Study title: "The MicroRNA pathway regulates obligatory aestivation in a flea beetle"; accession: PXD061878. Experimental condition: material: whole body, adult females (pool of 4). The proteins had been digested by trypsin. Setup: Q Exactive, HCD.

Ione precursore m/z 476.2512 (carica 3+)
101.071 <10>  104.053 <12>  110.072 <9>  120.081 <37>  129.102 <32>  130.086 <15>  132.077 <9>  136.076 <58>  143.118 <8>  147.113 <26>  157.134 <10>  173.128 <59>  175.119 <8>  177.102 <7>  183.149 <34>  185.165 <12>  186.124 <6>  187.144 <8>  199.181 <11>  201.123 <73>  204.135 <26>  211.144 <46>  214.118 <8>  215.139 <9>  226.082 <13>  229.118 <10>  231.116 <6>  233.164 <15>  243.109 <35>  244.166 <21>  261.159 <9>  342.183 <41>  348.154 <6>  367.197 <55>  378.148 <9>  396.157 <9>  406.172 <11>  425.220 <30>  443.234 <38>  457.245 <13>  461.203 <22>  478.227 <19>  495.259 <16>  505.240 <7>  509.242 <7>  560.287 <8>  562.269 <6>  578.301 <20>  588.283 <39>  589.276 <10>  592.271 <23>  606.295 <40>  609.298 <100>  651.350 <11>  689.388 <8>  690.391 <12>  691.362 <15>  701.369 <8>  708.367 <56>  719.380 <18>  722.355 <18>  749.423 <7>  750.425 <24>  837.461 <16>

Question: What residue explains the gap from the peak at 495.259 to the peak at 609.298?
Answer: The gap comes to 114.039. The residue that fits is asparagine (N), residue mass 114.043.

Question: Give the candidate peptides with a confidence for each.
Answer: PIMTYLVNQYGK
Probability: 99%

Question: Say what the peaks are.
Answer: y1 = 147.113; y2 = 204.135; y3 = 367.197; y4 = 495.259; y5 = 609.298; y6 = 708.367; b2 = 211.144; b3 = 342.183; b4 = 443.234; b5 = 606.295; b6 = 719.380; y1-H2O = 129.102; y1-NH3 = 130.086; y2-H2O = 186.124; y4-NH3 = 478.227; y5-NH3 = 592.271; b4-H2O = 425.220; b5-H2O = 588.283; b6-H2O = 701.369; a2 = 183.149; a5 = 578.301; internal-VN = 214.118; internal-NQ = 243.109; internal-MTY-H2O = 378.148; internal-MTY = 396.157; internal-NQY = 406.172; internal-VNQY = 505.240; internal-IMTY = 509.242; Q immonium = 101.071; M immonium = 104.053; Y immonium = 136.076